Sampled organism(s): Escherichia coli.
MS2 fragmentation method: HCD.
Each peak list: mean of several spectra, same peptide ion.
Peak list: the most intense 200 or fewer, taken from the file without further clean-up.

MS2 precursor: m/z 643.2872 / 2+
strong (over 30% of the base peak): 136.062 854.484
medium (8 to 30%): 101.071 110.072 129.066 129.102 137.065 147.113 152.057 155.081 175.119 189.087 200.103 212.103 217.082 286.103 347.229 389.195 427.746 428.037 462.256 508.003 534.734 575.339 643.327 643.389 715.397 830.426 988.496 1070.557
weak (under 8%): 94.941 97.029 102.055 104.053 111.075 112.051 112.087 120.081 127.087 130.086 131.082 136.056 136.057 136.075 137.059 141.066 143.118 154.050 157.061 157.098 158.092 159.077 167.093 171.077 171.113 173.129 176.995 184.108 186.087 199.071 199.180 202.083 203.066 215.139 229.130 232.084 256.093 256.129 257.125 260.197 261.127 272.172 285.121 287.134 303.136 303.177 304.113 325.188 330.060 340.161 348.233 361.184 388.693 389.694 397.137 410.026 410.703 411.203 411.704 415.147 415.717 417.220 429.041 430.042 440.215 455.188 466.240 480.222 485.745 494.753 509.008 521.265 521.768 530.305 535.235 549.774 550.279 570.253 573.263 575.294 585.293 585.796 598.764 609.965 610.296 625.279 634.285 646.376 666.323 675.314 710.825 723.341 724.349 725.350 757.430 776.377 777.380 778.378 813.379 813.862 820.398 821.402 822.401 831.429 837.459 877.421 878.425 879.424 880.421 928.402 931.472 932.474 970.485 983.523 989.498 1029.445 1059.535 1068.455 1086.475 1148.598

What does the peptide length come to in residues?
It has 13 residues.

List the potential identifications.
AGAGTDS(ph)AIDSLK
Assignment confidence: 99%

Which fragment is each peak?
147.113 y1; 260.197 y2; 347.229 y3; 462.256 y4; 575.339 y5; 646.376 y6; 813.379 y7; 928.402 y8; 1029.445 y9; 1086.475 y10; 129.066 b2; 200.103 b3; 257.125 b4; 129.102 y1-H2O; 130.086 y1-NH3; 715.397 y7-H3PO4; 830.426 y8-H3PO4; 415.717 y8-H3PO4(2+); 931.472 y9-H3PO4; 466.240 y9-H3PO4(2+); 988.496 y10-H3PO4; 1068.455 y10-H2O; 494.753 y10-H3PO4(2+); 534.734 y10-H2O(2+); 1059.535 y11-H3PO4; 570.253 y11-H2O(2+); 598.764 y12-H2O(2+); 340.161 b5-H2O; 455.188 b6-H2O; 101.071 a2; 229.130 a4; 634.285 prec-H2O(2+); 186.087 GAG internal; 287.134 GAGT internal; 348.233 y3+i; 535.235 y10-H2O(2+)+i; 831.429 y8-H3PO4+i; 932.474 y9-H3PO4+i; 989.498 y10-H3PO4+i

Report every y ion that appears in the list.
y1, y2, y3, y4, y5, y6, y7, y8, y9 and y10.

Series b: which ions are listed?
b2, b3 and b4.